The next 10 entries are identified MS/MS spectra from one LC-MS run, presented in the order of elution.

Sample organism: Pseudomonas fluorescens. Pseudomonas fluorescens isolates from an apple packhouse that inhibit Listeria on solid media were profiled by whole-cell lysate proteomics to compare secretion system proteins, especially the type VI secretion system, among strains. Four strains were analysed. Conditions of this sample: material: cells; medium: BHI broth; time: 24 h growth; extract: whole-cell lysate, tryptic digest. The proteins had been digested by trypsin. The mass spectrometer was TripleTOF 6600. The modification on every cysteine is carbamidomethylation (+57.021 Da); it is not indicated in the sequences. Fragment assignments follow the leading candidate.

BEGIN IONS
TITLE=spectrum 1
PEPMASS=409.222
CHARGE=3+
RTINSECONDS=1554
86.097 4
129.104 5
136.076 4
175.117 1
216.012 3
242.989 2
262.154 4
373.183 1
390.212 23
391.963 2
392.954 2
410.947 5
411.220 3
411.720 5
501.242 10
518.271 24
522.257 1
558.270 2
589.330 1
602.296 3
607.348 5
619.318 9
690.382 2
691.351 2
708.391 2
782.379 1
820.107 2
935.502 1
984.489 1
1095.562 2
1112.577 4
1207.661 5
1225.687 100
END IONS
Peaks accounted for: 175.12 [y1+], 262.15 [y2+], 390.21 [y3+], 518.27 [y4+], 619.32 [y5+], 782.38 [y6+], 984.49 [y8+], 1112.58 [y9+], 607.35 [b5+], 708.39 [b6+], 373.18 [y3-NH3+], 501.24 [y4-NH3+], 602.30 [y5-NH3+], 1095.56 [y9-NH3+], 589.33 [b5-H2O+], 690.38 [b6-H2O+], 86.10 [L/I immonium], 136.08 [Y immonium]
Interpretation: IKTTYTQQSR - very high
Share of listed intensity explained: 43% | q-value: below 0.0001 | Neutral mass: 1224.644 Da | Residues the ladder does not order: none

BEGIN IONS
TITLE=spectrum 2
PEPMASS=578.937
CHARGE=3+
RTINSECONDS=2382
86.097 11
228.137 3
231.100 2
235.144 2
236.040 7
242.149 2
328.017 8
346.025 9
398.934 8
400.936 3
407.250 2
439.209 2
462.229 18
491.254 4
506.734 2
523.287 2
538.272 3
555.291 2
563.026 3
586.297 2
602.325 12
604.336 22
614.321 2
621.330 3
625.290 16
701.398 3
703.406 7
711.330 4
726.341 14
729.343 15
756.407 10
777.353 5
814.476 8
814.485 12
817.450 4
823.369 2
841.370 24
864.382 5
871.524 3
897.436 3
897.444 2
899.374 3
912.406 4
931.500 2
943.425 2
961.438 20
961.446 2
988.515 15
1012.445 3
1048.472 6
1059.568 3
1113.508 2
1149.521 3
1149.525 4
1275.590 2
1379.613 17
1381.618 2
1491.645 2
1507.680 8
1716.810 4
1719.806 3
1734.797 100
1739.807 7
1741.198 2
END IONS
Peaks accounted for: 777.35 [y7+], 864.38 [y8+], 961.44 [y9+], 1048.47 [y10+], 1149.52 [y11+], 1379.61 [y13+], 1507.68 [y14+], 228.14 [b3+], 943.43 [y9-H2O+], 1734.80 [parent+], 86.10 [L/I immonium]
Interpretation: GGLQTETSPSSSHDGFK - high
Share of listed intensity explained: 37% | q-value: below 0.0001 | Neutral mass: 1733.789 Da | Residues the ladder does not order: G1-L3, T5-E6, S11-K17
Probable second peptide in the scan: VAGNNVLTTGGR [z=2] - 555.29 [b6+], 817.45 [y8+], 931.50 [y9+], 988.52 [y10+]

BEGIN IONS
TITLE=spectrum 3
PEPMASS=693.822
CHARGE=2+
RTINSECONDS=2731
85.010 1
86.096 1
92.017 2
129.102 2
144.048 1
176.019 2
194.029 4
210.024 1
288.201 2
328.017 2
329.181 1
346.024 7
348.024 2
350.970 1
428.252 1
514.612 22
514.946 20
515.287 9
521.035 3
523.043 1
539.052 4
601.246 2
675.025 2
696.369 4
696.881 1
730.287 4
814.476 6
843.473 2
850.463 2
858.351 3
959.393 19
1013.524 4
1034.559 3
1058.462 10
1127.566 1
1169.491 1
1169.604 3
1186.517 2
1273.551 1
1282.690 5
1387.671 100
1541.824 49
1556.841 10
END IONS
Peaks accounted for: 601.25 [y4+], 730.29 [y5+], 858.35 [y6+], 959.39 [y7+], 1058.46 [y8+], 1186.52 [y9+], 1273.55 [y10+], 329.18 [b3+], 428.25 [b4+], 129.10 [y1-H2O+], 1169.49 [y9-NH3+], 86.10 [L/I immonium]
Interpretation: LSQVTQECMYK - high
Share of listed intensity explained: 15% | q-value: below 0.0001 | Neutral mass: 1385.629 Da | Residues the ladder does not order: C8-K11

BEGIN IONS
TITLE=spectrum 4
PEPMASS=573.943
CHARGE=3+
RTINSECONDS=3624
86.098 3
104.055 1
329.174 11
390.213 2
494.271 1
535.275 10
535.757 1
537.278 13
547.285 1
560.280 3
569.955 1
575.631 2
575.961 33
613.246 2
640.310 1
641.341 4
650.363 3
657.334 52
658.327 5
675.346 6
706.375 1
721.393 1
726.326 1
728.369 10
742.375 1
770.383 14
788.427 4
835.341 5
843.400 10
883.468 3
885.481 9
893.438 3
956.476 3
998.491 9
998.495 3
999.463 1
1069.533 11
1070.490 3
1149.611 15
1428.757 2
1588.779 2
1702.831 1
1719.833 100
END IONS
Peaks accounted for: 547.29 [y4+], 675.35 [y5+], 788.43 [y6+], 885.48 [y7+], 1428.76 [y12+], 1588.78 [y13+], 835.34 [b7+], 657.33 [y5-H2O+], 658.33 [y5-NH3+], 329.17 [y5-H2O++], 640.31 [internal-PIQDW], 86.10 [L/I immonium], 104.06 [M immonium]
Interpretation: MCQTKDAPIQDWVK - high
Share of listed intensity explained: 28% | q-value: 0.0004 | Neutral mass: 1718.807 Da | Residues the ladder does not order: Q3-A7, D11-K14

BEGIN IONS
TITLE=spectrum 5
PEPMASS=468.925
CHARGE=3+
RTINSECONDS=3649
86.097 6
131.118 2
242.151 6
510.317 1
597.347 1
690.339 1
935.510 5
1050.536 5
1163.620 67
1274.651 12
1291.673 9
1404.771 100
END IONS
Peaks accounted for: 935.51 [y8+], 1050.54 [y9+], 1163.62 [y10+], 1291.67 [y11+], 242.15 [b2+], 510.32 [y4-NH3+], 597.35 [y5-NH3+], 1274.65 [y11-NH3+], 1404.77 [parent+], 86.10 [L/I immonium]
Interpretation: LQLDSSFSPVRR - high
Share of listed intensity explained: 99% | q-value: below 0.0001 | Neutral mass: 1403.753 Da | Residues the ladder does not order: S5-R12

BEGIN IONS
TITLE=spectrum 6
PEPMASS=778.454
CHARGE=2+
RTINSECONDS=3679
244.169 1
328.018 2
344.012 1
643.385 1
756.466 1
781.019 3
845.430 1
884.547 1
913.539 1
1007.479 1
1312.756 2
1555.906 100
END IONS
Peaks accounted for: 244.17 [y2+], 643.39 [y6+], 756.47 [y7+], 884.55 [y8+], 913.54 [b8+], 1312.76 [b12+], 1555.91 [parent+]
Interpretation: ISQTELKLGTLQPK - high
Share of listed intensity explained: 93% | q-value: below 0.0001 | Neutral mass: 1554.893 Da | Residues the ladder does not order: I1-L6, G9-Q12, P13-K14

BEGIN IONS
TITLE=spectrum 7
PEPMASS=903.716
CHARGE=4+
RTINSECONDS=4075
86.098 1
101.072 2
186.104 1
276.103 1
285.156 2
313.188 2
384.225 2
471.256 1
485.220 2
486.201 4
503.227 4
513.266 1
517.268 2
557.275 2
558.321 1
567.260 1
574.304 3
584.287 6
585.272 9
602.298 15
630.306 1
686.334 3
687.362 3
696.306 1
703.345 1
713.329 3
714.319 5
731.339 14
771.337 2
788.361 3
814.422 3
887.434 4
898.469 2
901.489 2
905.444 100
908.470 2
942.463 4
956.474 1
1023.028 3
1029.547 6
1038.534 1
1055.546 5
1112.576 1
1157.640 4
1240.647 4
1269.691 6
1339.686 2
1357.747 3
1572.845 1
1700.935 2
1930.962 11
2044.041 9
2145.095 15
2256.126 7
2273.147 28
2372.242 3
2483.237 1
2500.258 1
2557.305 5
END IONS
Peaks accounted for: 901.49 [y8+], 1029.55 [y9+], 1157.64 [y10+], 1357.75 [y12+], 1572.85 [y14+], 908.47 [y16++], 1930.96 [y17+], 2044.04 [y18+], 2145.10 [y19+], 2273.15 [y20+], 2372.24 [y21+], 2500.26 [y22+], 2557.31 [y23+], 313.19 [b3+], 384.23 [b4+], 471.26 [b5+], 942.46 [b9+], 1055.55 [b10+], 1112.58 [b11+], 1240.65 [b12+], 1339.69 [b13+], 2256.13 [y20-NH3+], 2483.24 [y22-NH3+], 1038.53 [b10-NH3+], 285.16 [internal-GQV], 86.10 [L/I immonium], 101.07 [Q immonium]
Interpretation: ALQASSQQQLGQVQTLDDQSQSLKQSQQQLAAR - very high
Share of listed intensity explained: 37% | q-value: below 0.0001 | Neutral mass: 3610.835 Da | Residues the ladder does not order: A1-Q3, S6-Q9, D18-Q19, S20-Q21, S22-L23, S26-R33

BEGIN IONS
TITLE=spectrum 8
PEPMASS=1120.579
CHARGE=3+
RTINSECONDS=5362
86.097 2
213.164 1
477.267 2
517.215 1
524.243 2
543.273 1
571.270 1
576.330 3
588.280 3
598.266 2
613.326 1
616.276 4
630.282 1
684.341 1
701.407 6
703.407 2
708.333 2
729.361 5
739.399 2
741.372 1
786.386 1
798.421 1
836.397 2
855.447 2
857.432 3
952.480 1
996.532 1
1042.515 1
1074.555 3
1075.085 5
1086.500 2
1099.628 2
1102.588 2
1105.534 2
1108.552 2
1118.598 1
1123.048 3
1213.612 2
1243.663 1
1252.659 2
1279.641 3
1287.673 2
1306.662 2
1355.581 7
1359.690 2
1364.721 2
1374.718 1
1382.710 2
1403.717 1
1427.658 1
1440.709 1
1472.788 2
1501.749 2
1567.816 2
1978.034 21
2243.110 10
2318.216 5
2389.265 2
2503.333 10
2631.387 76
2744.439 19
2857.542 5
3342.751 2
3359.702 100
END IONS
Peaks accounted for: 477.27 [y5+], 576.33 [y6+], 739.40 [y7+], 996.53 [y10+], 798.42 [y15++], 1978.03 [y19+], 1074.56 [y21++], 2318.22 [y23+], 2389.27 [y24+], 2503.33 [y25+], 1287.67 [y26++], 2631.39 [y27+], 2744.44 [y28+], 2857.54 [y29+], 616.28 [b6+], 729.36 [b7+], 786.39 [b8+], 857.43 [b9+], 1042.52 [b11+], 1382.71 [b15+], 1108.55 [y11-NH3+], 1243.66 [y25-NH3++], 598.27 [b6-H2O+], 1364.72 [b15-H2O+], 952.48 [b20-NH3++], 588.28 [a6+], 86.10 [L/I immonium]
Interpretation: VGEGCLIGANAGIGIPLGDRNTVESGLYVTAGTK - high
Share of listed intensity explained: 50% | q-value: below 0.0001 | Neutral mass: 3358.715 Da | Residues the ladder does not order: V1-C5, G12-I13, G14-I15, P16-D19, R20-E24, S25-L27, T30-K34

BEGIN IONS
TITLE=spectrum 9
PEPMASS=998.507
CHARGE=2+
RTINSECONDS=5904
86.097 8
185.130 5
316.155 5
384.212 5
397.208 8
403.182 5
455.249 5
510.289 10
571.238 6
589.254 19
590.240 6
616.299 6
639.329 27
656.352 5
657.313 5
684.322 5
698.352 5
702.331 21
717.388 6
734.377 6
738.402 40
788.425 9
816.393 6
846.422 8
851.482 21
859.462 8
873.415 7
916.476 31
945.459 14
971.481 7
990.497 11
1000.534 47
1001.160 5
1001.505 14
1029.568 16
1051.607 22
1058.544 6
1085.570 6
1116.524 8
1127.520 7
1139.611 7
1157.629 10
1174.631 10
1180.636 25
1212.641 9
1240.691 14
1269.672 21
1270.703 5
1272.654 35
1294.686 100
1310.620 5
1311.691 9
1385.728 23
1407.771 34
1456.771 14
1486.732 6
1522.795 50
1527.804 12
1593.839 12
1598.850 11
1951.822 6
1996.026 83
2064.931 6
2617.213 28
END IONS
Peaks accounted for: 397.21 [y3+], 510.29 [y4+], 639.33 [y5+], 738.40 [y6+], 851.48 [y7+], 1051.61 [y9+], 1180.64 [y10+], 1294.69 [y11+], 1407.77 [y12+], 1522.80 [y13+], 1593.84 [y14+], 316.16 [b3+], 403.18 [b4+], 589.25 [b6+], 702.33 [b7+], 1486.73 [b14+], 788.43 [y14-H2O++], 571.24 [b6-H2O+], 684.32 [b7-H2O+], 1127.52 [b11-H2O+], 86.10 [L/I immonium]
Interpretation: SDLSADINESLIVELYSK - very high
Share of listed intensity explained: 44% | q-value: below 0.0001 | Neutral mass: 1994.999 Da | Residues the ladder does not order: S1-L3, S10-L11, Y16-K18

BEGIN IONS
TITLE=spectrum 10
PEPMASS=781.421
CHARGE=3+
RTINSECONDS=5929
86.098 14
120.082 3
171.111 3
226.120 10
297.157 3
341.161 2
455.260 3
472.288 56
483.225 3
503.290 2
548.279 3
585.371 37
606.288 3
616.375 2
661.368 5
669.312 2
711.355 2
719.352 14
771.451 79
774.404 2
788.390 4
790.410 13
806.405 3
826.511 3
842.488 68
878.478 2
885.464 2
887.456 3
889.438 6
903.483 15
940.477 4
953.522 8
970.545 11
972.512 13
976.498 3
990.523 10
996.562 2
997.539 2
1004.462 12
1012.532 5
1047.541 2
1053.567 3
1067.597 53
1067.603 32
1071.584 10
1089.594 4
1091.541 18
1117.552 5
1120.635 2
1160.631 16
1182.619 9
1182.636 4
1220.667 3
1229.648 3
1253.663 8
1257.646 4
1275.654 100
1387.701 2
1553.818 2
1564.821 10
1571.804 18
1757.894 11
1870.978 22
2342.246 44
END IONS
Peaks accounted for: 472.29 [y4+], 585.37 [y5+], 771.45 [y6+], 842.49 [y7+], 970.55 [y8+], 1067.60 [y9+], 1182.62 [y10+], 1253.66 [y11+], 548.28 [b5+], 661.37 [b6+], 790.41 [b7+], 903.48 [b8+], 990.52 [b9+], 1089.59 [b10+], 1160.63 [b11+], 1275.65 [b12+], 1571.80 [b15+], 1757.89 [b16+], 1870.98 [b17+], 455.26 [y4-NH3+], 953.52 [y8-NH3+], 972.51 [b9-H2O+], 1071.58 [b10-H2O+], 1257.65 [b12-H2O+], 2342.25 [parent+], 226.12 [internal-PQ], 297.16 [internal-PQA], 606.29 [internal-PEHLE], 86.10 [L/I immonium]
Interpretation: IAPEHLELSVADPQAWLPSIR - very high
Share of listed intensity explained: 76% | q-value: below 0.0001 | Neutral mass: 2341.241 Da | Residues the ladder does not order: I1-H5, P18-R21